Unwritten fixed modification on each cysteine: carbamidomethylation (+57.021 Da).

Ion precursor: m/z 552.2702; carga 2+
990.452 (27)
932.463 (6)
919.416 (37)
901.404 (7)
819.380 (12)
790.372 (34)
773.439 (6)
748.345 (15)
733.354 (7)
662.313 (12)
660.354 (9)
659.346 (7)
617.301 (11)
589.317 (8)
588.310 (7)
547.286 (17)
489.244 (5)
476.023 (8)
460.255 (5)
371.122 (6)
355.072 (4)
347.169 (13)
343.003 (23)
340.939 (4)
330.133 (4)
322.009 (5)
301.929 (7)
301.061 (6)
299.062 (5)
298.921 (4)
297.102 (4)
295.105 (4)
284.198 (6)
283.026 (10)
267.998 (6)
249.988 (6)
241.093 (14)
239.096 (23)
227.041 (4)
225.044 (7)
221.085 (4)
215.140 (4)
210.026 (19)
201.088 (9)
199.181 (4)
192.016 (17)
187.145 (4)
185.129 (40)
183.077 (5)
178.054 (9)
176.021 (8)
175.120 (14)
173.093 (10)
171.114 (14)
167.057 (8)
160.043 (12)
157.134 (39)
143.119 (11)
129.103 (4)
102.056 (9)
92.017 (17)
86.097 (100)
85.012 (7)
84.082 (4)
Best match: IAEGADSLGDR
Assignment confidence: 99%
PTMs: none; Chemical formula: C44H74N14O19; Share of listed intensity explained: 53%; Precursor neutral mass: 1102.526 Da; Residues whose order the peaks leave open: G9-D10
Fragment assignments: 175.120 y1, 347.169 y3, 460.255 y4, 547.286 y5, 662.313 y6, 733.354 y7, 790.372 y8, 919.416 y9, 990.452 y10, 185.129 b2, 901.404 y9-H2O, 157.134 a2, 143.119 int. LG-CO, 171.114 int. LG, 173.093 int. AE-CO, 183.077 int. AE-H2O, 201.088 int. AE, 86.097 imm(L/I), 102.056 imm(E)

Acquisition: Digestion was done with trypsin. Spectra from Q Exactive.